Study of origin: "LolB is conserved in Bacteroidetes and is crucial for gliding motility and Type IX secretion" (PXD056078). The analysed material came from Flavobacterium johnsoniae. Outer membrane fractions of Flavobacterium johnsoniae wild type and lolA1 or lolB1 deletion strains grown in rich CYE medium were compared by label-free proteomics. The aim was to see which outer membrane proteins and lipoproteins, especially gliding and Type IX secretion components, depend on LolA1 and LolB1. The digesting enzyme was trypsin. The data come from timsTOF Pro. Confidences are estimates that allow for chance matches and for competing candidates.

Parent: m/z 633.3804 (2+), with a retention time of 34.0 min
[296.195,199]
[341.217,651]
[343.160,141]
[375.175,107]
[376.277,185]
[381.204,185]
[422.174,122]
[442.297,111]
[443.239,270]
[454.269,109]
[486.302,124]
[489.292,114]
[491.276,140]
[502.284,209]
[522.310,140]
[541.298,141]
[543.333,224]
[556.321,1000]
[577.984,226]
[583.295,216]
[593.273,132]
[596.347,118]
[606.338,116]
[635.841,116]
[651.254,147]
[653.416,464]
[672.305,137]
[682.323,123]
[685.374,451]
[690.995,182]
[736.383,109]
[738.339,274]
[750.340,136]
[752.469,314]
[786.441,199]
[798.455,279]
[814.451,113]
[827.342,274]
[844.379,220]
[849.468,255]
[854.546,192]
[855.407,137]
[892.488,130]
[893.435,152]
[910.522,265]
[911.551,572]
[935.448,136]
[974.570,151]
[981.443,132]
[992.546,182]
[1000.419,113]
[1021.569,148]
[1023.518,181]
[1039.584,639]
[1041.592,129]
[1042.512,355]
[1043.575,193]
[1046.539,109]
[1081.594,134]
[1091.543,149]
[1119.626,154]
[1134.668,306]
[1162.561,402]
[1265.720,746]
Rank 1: LLEGTVVNVPPK (prob. 90%)
Molecular formula: C58H100N14O17 | Calculated monoisotopic mass: 1264.7391 Da | Matched intensity: 17% | Protein: ATP-dependent Clp protease ATP-binding subunit ClpX (clpX, A0A1J7BT48) | Protein's organism: Flavobacterium johnsoniae | Neutral mass: 1264.746 Da | Stretches of unproven order: G4-T5, V6-V9
Peak annotations: 341.217 y3, 752.469 y7, 910.522 y9, 1039.584 y10, 1119.626 b11, 1021.569 y10-H2O, 1134.668 y11-H2O